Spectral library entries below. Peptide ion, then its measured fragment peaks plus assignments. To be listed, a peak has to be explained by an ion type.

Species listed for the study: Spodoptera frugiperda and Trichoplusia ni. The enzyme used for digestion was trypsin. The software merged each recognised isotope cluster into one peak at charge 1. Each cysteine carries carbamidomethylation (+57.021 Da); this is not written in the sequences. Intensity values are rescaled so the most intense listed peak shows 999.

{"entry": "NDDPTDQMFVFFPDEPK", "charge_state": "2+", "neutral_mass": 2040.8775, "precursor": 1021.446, "data": [[1697.795, 32, "y14"], [1600.745, 32, "y13"], [1499.679, 19, "y12"], [1367.625, 20, "y11-NH3"], [1256.593, 87, "y10"], [1125.559, 237, "y9"], [978.495, 167, "y8"], [917.330, 14, "b8"], [879.426, 316, "y7"], [786.292, 45, "b7"], [769.266, 52, "b7-NH3"], [732.356, 321, "y6"], [720.299, 49, "int(PTDQMF)"], [585.288, 999, "y5"], [573.234, 95, "int(PTDQM)"], [567.277, 42, "y5-H2O"], [522.202, 12, "int(DQMF)"], [489.200, 116, "int(FPDE)"], [488.235, 50, "y4"], [442.195, 154, "int(PTDQ)"], [429.162, 38, "int(DDPT)"], [407.172, 17, "int(QMF)"], [394.214, 52, "int(FVF)"], [378.182, 27, "int(MFV)"], [375.132, 20, "int(DQM)"], [373.208, 74, "y3"], [355.198, 241, "y3-H2O"], [345.104, 148, "b3"], [342.129, 264, "int(PDE)"], [328.078, 33, "b3-NH3"], [327.095, 33, "b3-H2O"], [314.134, 263, "int(DPT)"], [296.124, 116, "int(DPT-H2O)"], [260.107, 41, "int(QM)"], [247.144, 45, "int(FV)"], [245.076, 18, "int(DE)"], [244.166, 582, "y2"], [244.093, 69, "int(DQ)"], [230.077, 270, "b2"], [226.155, 103, "y2-H2O"], [219.150, 15, "int(FV-CO)"], [213.086, 105, "int(DP)"], [213.051, 116, "b2-NH3"], [212.067, 18, "b2-H2O"], [202.082, 59, "a2"], [199.108, 86, "int(PT)"], [185.092, 44, "int(DP-CO)"], [181.097, 53, "int(PT-H2O)"], [171.113, 98, "int(PT-CO)"], [147.113, 116, "y1"], [130.086, 46, "y1-NH3"], [129.102, 122, "y1-H2O"], [120.081, 118, "F immonium"]]}
Conf.: 0.99

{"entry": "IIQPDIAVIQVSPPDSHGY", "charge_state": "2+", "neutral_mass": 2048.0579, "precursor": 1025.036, "data": [[1804.886, 35, "y17-H2O"], [1694.845, 95, "y16"], [1369.672, 82, "y13"], [1298.638, 65, "y12"], [1199.573, 131, "y11"], [1086.480, 51, "y10"], [1069.458, 123, "y10-NH3"], [1068.482, 27, "y10-H2O"], [958.422, 74, "y9"], [859.357, 345, "y8"], [850.497, 29, "b8"], [841.347, 53, "y8-H2O"], [772.325, 999, "y7"], [754.315, 54, "y7-H2O"], [675.274, 114, "y6"], [609.361, 82, "int(PDIAVI)"], [591.249, 28, "int(PPDSHG)"], [534.230, 53, "int(PPDSH)"], [496.277, 191, "int(PDIAV)"], [463.194, 74, "y4"], [397.210, 234, "int(PDIA)"], [376.161, 123, "y3"], [355.234, 128, "b3"], [341.147, 30, "int(QPD)"], [326.170, 290, "int(PDI)"], [310.141, 31, "int(PPD)"], [284.196, 35, "int(IAV)"], [242.150, 105, "int(IQ)"], [229.118, 20, "int(DI)"], [228.134, 22, "int(QV)"], [227.175, 175, "b2"], [226.119, 42, "int(QP)"], [225.098, 39, "int(SH)"], [213.087, 191, "int(PD)"], [201.123, 55, "int(DI-CO)"], [199.180, 302, "a2"], [185.128, 33, "int(IA)"], [185.092, 31, "int(SP)"], [136.076, 82, "Y immonium"], [110.072, 97, "H immonium"]]}
Conf.: 0.99

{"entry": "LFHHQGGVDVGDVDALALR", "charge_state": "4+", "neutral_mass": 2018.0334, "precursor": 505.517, "data": [[1262.590, 131, "b12"], [1147.563, 59, "b11"], [1090.548, 55, "b10"], [1062.549, 39, "a10"], [991.475, 522, "b9"], [876.447, 89, "b8"], [848.455, 66, "a8"], [777.382, 31, "b7"], [663.338, 40, "b5"], [658.392, 192, "y6"], [543.362, 148, "y5"], [535.280, 25, "b4"], [472.325, 152, "y4"], [398.217, 33, "b3"], [359.240, 310, "y3"], [342.210, 31, "y3-NH3"], [288.203, 999, "y2"], [271.176, 79, "y2-NH3"], [261.160, 112, "b2"], [233.165, 116, "a2"], [175.119, 335, "y1"], [158.092, 65, "y1-NH3"], [120.081, 552, "F immonium"], [110.072, 119, "H immonium"]]}
Conf.: 0.99

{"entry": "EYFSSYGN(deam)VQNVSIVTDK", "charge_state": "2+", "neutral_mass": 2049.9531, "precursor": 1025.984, "data": [[1524.760, 66, "y14"], [1437.732, 104, "y13"], [1274.663, 359, "y12"], [1217.641, 141, "y11"], [1102.607, 149, "y10"], [1003.540, 135, "y9"], [986.520, 157, "y9-NH3"], [875.486, 177, "y8"], [761.443, 107, "y7"], [662.373, 511, "y6"], [575.344, 102, "y5"], [509.199, 81, "b4-H2O"], [462.256, 486, "y4"], [457.204, 45, "int(N(deam)VQN)"], [444.244, 70, "y4-H2O"], [440.182, 101, "b3"], [422.171, 265, "b3-H2O"], [363.187, 508, "y3"], [342.176, 98, "int(VQN)"], [336.121, 67, "int(YGN(deam))"], [311.139, 53, "int(YF)"], [293.113, 653, "b2"], [283.143, 91, "int(YF-CO)"], [275.103, 165, "b2-H2O"], [265.118, 736, "a2"], [262.140, 262, "y2"], [244.129, 62, "y2-H2O"], [243.109, 73, "int(QN)"], [235.107, 123, "int(FS)"], [228.135, 40, "int(VQ)"], [217.097, 118, "int(FS-H2O)"], [214.119, 40, "int(NV)"], [213.160, 44, "int(IV)"], [207.113, 78, "int(FS-CO)"], [201.124, 147, "int(SI)"], [187.108, 62, "int(VS)"], [185.165, 45, "int(IV-CO)"], [173.129, 39, "int(SI-CO)"], [169.097, 41, "int(VS-H2O)"], [147.113, 263, "y1"], [136.076, 510, "Y immonium"], [130.086, 120, "y1-NH3"], [129.102, 201, "y1-H2O"], [120.081, 999, "F immonium"]]}
Conf.: 0.99